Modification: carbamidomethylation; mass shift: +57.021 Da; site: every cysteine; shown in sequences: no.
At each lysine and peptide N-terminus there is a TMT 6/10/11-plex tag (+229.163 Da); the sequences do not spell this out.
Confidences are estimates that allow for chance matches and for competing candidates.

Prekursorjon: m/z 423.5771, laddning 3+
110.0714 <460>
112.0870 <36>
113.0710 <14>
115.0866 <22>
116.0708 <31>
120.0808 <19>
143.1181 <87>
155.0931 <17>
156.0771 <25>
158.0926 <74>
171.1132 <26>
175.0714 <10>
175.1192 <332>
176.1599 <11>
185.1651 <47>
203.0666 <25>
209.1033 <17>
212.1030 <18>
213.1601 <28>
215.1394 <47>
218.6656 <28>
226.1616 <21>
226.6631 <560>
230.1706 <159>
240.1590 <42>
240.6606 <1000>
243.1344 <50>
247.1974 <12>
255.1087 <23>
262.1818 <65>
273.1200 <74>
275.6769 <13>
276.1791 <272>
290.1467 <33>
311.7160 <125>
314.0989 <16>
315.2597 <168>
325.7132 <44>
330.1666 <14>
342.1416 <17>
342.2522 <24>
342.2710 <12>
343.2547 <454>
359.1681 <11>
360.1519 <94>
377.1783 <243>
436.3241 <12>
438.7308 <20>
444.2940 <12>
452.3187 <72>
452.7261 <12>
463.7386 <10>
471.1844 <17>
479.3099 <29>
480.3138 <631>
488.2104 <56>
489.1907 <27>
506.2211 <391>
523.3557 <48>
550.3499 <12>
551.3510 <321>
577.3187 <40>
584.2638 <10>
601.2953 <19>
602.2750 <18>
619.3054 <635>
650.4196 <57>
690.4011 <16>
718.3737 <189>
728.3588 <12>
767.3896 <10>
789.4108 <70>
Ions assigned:
| m/z | ion |
|---|---|
| 175.1192 | y1 +R |
| 290.1467 | y2 +D |
| 377.1783 | y3 +S |
| 506.2211 | y4 +E |
| 619.3054 | y5 +L |
| 718.3737 | y6 +V |
| 789.4108 | y7 +A |
| 463.7386 | y8^2 +H |
| 343.2547 | b1 +I |
| 480.3138 | b2 +H |
| 240.6606 | b2^2 |
| 551.3510 | b3 +A |
| 276.1791 | b3^2 |
| 650.4196 | b4 +V |
| 325.7132 | b4^2 |
| 158.0926 | y1-NH3 |
| 273.1200 | y2-NH3 |
| 359.1681 | y3-H2O |
| 360.1519 | y3-NH3 |
| 488.2104 | y4-H2O |
| 489.1907 | y4-NH3 |
| 601.2953 | y5-H2O |
| 602.2750 | y5-NH3 |
| 315.2597 | a1 |
| 452.3187 | a2 |
| 523.3557 | a3 |
| 143.1181 | AV-CO internal |
| 171.1132 | AV internal |
| 175.0714 | SD-CO internal |
| 185.1651 | VL-CO internal |
| 203.0666 | SD internal |
| 209.1033 | HA internal |
| 213.1601 | VL internal |
| 215.1394 | LE-CO internal |
| 243.1344 | LE internal |
| 330.1666 | LES internal |
| 110.0714 | imm. H |
| 112.0870 | imm. R-NH3 |
| 230.1706 | tag ion |
Best candidate: IHAVLESDR (99%)
Chemical formula: C52[13C]4H94N15[15N]O17; Precursor error: +0.6 ppm; Bond coverage: 8 of 8; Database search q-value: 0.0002; From protein: Uncharacterized protein (Synpcc7942_1769, Q31MC0); Protein positions: 37-45

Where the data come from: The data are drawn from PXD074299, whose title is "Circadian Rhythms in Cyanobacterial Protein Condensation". Sample source (organism): Synechococcus elongatus PCC 7942 = FACHB-805. Sample details: strain: PCC 7942; time: dawn; extract: soluble supernatant fraction. Proteins were subjected to digestion with trypsin. Setup: Orbitrap Fusion Lumos, HCD.